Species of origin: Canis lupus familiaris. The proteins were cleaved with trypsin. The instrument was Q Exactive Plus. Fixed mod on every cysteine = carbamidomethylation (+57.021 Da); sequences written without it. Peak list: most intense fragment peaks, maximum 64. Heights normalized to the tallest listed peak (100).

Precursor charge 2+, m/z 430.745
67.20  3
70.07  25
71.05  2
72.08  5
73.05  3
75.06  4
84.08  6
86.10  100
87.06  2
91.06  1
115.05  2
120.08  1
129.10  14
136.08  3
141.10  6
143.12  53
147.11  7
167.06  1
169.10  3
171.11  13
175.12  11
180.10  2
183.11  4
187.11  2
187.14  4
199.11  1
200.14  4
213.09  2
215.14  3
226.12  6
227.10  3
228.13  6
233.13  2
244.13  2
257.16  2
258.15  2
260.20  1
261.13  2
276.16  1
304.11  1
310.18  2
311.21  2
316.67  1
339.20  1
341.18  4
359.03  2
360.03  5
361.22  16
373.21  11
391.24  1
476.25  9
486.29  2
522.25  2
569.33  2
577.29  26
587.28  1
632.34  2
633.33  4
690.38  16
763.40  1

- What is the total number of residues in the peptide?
  A total of 8 residues.

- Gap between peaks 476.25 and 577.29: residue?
  The two peaks differ by 101.04; this matches threonine (T), residue mass 101.05.

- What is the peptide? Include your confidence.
  GIITDSVR (0.95)

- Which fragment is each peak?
  72.08: Imm-V | 86.10: Imm-L/I | 143.12: a2 | 169.10: int SV-H2O | 171.11: b2 | 175.12: y1 | 187.11: int SV | 187.14: int IT-CO | 215.14: int IT | 257.16: y2-NH3 | 304.11: int TDS | 361.22: y3 | 476.25: y4 | 577.29: y5 | 690.38: y6

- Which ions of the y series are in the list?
  y1, y3, y4, y5 and y6.

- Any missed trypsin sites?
  No, none.